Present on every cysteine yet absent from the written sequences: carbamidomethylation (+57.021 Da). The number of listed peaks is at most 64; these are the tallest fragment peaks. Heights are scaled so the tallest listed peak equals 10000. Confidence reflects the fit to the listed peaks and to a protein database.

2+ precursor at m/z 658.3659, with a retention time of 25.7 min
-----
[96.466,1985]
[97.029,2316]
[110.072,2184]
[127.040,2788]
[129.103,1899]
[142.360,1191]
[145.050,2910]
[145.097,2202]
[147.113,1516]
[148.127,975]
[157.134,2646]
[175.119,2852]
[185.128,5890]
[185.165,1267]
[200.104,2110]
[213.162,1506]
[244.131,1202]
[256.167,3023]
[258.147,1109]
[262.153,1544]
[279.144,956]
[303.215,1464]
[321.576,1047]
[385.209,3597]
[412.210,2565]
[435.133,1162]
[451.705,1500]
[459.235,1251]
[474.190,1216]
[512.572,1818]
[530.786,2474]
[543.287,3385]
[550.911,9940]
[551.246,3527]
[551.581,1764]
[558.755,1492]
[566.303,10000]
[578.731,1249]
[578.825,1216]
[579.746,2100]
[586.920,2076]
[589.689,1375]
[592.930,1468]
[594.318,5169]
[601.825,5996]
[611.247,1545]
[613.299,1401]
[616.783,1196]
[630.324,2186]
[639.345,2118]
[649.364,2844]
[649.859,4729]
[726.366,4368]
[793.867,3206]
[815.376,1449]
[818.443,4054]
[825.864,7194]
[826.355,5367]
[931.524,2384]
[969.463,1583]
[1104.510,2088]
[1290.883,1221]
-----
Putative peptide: LAAELEEEKRK
Estimated confidence: 99%
Could also be: none
Calculated mass: 1314.7143 Da | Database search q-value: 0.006 | Species: Pristionchus pacificus | Order not shown by the fragments: E6-K9
Ions assigned:
-----
[96.466,1985] ?
[97.029,2316] ?
[110.072,2184] ?
[127.040,2788] ?
[129.103,1899] y1-H2O
[142.360,1191] ?
[145.050,2910] ?
[145.097,2202] ?
[147.113,1516] y1
[148.127,975] ?
[157.134,2646] a2
[175.119,2852] ?
[185.128,5890] b2
[185.165,1267] ?
[200.104,2110] ?
[213.162,1506] ?
[244.131,1202] ?
[256.167,3023] b3
[258.147,1109] ?
[262.153,1544] ?
[279.144,956] ?
[303.215,1464] y2
[321.576,1047] ?
[385.209,3597] b4
[412.210,2565] ?
[435.133,1162] ?
[451.705,1500] ?
[459.235,1251] ?
[474.190,1216] ?
[512.572,1818] ?
[530.786,2474] y8(2+)
[543.287,3385] internal EEKR
[550.911,9940] ?
[551.246,3527] ?
[551.581,1764] ?
[558.755,1492] ?
[566.303,10000] y9(2+)
[578.731,1249] ?
[578.825,1216] ?
[579.746,2100] ?
[586.920,2076] ?
[589.689,1375] ?
[592.930,1468] ?
[594.318,5169] ?
[601.825,5996] y10(2+)
[611.247,1545] ?
[613.299,1401] ?
[616.783,1196] ?
[630.324,2186] ?
[639.345,2118] ?
[649.364,2844] p-H2O(2+)
[649.859,4729] p-NH3(2+)
[726.366,4368] ?
[793.867,3206] ?
[815.376,1449] ?
[818.443,4054] y6
[825.864,7194] ?
[826.355,5367] ?
[931.524,2384] y7
[969.463,1583] ?
[1104.510,2088] ?
[1290.883,1221] ?
-----

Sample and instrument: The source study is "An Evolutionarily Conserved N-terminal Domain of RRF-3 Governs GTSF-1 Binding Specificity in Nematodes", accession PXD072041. The study covers Caenorhabditis briggsae and Pristionchus pacificus. Conditions of this sample: material: whole animals (gravid adults); genotype: wild type; treatment: IgG control (rabbit IgG); time: adult; extract: immunoprecipitation. Proteins were digested with trypsin. The instrument was Q Exactive Plus, and the fragmentation method was HCD.